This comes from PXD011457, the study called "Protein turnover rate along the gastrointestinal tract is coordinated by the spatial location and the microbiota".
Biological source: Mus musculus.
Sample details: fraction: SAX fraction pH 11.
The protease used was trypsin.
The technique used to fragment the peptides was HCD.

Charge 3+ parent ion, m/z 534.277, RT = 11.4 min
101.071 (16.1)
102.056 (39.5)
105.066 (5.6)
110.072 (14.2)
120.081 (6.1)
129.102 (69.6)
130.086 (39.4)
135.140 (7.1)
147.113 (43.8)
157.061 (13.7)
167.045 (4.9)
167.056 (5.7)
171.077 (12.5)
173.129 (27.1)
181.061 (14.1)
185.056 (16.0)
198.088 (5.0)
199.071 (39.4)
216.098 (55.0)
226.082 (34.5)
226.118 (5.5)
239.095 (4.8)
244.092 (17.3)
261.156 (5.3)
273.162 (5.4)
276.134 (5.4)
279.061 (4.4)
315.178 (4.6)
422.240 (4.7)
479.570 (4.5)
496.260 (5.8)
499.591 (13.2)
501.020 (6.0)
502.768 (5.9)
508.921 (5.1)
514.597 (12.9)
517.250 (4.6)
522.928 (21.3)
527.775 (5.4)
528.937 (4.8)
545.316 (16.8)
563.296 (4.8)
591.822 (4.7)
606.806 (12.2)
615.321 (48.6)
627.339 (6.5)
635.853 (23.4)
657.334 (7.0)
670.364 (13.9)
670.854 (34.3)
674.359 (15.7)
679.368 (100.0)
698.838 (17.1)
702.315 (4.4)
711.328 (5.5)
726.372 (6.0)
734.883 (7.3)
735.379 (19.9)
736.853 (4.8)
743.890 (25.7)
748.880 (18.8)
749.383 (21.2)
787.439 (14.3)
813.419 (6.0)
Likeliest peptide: NESARQQLERQNK
Assignment confidence: 0.99
Formula: C63H109N25O24; Monoisotopic mass: 1599.8077 Da; Bonds covered: 9 of 12; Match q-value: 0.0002; Source protein: Myosin-11 (Myh11, O08638); Order not fixed by the main ion series: A4-Q7
Peak identities:
101.071  immonium Q
102.056  immonium E
129.102  y1-H2O
130.086  y1-NH3
147.113  y1
216.098  a2
226.082  b2-H2O
244.092  b2
261.156  y2
273.162  y4 2+
315.178  internal SAR
496.260  y12 3+
545.316  y4
591.822  y9-NH3 2+
606.806  b10 2+
627.339  y10-NH3 2+
635.853  y10 2+
657.334  y5-NH3
670.364  y11-H2O 2+
670.854  y11-NH3 2+
674.359  y5
679.368  y11 2+
734.883  y12-H2O 2+
735.379  y12-NH3 2+
743.890  y12 2+
787.439  y6